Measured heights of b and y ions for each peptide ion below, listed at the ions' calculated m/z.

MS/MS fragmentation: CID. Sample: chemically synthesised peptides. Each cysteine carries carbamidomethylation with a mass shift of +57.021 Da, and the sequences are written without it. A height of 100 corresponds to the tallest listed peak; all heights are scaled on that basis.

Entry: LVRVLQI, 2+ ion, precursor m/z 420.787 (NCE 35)
<132.102, 9> = y1
<213.160, 7> = b2
<260.160, 16> = y2
<291.210, 1> = b5^2
<355.240, 100> = b6^2
<364.245, 2> = y6^2
<369.261, 8> = b3
<373.245, 3> = y3
<468.329, 5> = b4
<472.313, 4> = y4
<581.413, 34> = b5
<628.414, 16> = y5
<709.472, 53> = b6
<727.482, 2> = y6

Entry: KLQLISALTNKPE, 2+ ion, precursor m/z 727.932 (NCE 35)
<242.186, 6> = b2
<245.113, 45> = y2
<370.245, 5> = b3
<373.208, 11> = y3
<386.714, 2> = y7^2
<434.287, 1> = b8^2
<483.329, 11> = b4
<484.811, 4> = b9^2
<487.251, 11> = y4
<541.832, 2> = b10^2
<543.314, 2> = y10^2
<588.299, 26> = y5
<596.413, 75> = b5
<605.880, 6> = b11^2
<607.343, 7> = y11^2
<654.406, 45> = b12^2
<663.885, 13> = y12^2
<683.445, 19> = b6
<701.383, 18> = y6
<754.482, 19> = b7
<772.420, 15> = y7
<859.452, 66> = y8
<867.566, 43> = b8
<968.614, 27> = b9
<972.536, 31> = y9
<1082.657, 28> = b10
<1085.620, 18> = y10
<1210.752, 100> = b11
<1213.679, 17> = y11
<1307.805, 2> = b12
<1326.763, 13> = y12

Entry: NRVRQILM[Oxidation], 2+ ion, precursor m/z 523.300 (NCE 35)
<166.053, 8> = y1
<263.664, 4> = b4^2
<271.151, 6> = b2
<279.137, 11> = y2
<327.693, 11> = b5^2
<370.220, 44> = b3
<384.235, 24> = b6^2
<392.221, 3> = y3
<440.777, 100> = b7^2
<466.279, 3> = y7^2
<526.321, 5> = b4
<676.381, 4> = y5
<767.464, 1> = b6
<775.449, 11> = y6
<880.548, 4> = b7

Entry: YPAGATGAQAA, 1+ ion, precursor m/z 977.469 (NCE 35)
<389.182, 2> = b4
<460.219, 8> = b5
<518.257, 12> = y6
<561.267, 14> = b6
<589.294, 3> = y7
<618.288, 8> = b7
<646.315, 13> = y8
<689.325, 33> = b8
<717.353, 10> = y9
<814.405, 18> = y10
<817.384, 92> = b9
<888.421, 100> = b10

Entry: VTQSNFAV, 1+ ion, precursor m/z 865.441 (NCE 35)
<329.182, 2> = b3
<416.214, 2> = b4
<450.235, 4> = y4
<530.257, 15> = b5
<537.267, 8> = y5
<665.325, 20> = y6
<677.325, 100> = b6
<748.362, 91> = b7
<766.373, 4> = y7